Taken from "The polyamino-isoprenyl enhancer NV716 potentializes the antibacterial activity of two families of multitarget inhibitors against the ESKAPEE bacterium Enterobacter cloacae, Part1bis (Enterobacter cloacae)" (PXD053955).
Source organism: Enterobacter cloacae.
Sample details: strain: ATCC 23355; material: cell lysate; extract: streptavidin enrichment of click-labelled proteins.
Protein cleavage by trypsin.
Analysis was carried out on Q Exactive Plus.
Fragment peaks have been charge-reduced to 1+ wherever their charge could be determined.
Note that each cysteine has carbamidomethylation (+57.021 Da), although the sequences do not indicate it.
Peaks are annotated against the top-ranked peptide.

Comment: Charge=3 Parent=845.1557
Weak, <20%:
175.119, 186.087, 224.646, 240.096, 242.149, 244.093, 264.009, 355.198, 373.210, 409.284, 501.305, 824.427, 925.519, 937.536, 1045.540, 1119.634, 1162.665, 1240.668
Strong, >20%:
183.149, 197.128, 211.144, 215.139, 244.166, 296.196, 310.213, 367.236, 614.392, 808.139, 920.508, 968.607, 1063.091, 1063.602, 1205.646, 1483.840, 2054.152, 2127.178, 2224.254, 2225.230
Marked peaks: y2 +PK (244.166) | y3 +E (373.210) | y4 +K (501.305) | y5 +L (614.392) | y8 +IQI (968.607) | y13 (1483.840) | y16 2+ +NEL (920.508) | y18 +TL (2054.152) | y19 2+ +A (1063.091) | y20 +V (2224.254) | b2 +LP (211.144) | b3 +V (310.213) | b4 +V (409.284) | b9 (937.536) | y3-H2O (355.198) | y4-H2O 2+ (242.149) | b11-H2O (1119.634) | a2 (183.149) | internal PV (197.128) | internal TL (215.139) | internal NE (244.093) | internal PVV (296.196) | internal PVVA (367.236) | y19 2+ isotope (1063.602)
Proposed sequence: LPVVATLNELSEDALIQILKEPK (firm)
Elemental formula: C115H197N27O36
Backbone bonds with an ion: 12 of 22
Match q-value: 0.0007
From protein: ATP-dependent Clp protease ATP-binding subunit ClpX (clpX, A0A7H8UL20)
Residues: 308-330
Order not fixed by the main ion series: L1-P2, T6-L7, N8-E9, S11-L15, I16-I18, P22-K23